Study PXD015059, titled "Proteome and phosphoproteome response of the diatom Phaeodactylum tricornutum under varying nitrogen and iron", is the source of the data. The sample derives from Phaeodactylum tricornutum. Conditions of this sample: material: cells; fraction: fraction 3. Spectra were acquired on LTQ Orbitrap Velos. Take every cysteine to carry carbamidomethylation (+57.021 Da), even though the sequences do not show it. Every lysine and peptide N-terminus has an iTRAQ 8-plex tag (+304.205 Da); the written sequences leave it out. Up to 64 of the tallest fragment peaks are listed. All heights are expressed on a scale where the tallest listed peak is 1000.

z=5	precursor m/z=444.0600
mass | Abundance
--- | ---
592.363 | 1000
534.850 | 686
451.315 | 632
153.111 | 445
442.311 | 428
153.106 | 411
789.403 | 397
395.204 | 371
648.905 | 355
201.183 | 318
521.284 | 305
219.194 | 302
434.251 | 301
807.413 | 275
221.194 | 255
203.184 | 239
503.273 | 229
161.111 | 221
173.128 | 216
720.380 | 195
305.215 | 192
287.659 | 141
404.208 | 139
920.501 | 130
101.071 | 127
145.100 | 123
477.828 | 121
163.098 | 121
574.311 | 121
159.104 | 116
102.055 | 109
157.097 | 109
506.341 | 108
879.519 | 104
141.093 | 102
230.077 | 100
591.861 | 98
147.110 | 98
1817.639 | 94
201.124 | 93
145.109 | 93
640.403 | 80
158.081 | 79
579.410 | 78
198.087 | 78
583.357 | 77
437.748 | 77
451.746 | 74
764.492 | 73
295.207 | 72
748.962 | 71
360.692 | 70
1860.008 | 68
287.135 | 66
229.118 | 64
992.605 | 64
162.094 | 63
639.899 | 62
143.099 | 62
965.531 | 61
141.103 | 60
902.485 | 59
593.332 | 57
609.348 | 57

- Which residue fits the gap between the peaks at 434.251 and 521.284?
  The gap equals 87.033 and corresponds to serine (S), which has a residue mass of 87.032.

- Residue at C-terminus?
  K, lysine.

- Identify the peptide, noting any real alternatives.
  1. ESAQSIIDGGAKK (prob. 99%)

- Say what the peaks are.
  451.315 y1; 442.311 y2++; 295.207 y2+++; 477.828 y3++; 506.341 y4++; 534.850 y5++; 592.363 y6++; 648.905 y7++; 748.962 y9++; 434.251 b1; 521.284 b2; 720.380 b4; 807.413 b5; 920.501 b6; 583.357 y6-H2O++; 639.899 y7-H2O++; 503.273 b2-H2O; 574.311 b3-H2O; 789.403 b5-H2O; 902.485 b6-H2O; 173.128 SI-CO internal; 201.124 SI internal; 229.118 ID internal; 230.077 DGG internal; 287.135 SAQ internal; 101.071 immonium Q; 102.055 immonium E; 305.215 whole tag; 640.403 y7-H2O++ M+1

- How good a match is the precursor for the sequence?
  Error in ppm: -13.7 (calculated m/z 444.0661).

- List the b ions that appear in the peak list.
  b1, b2, b4, b5 and b6.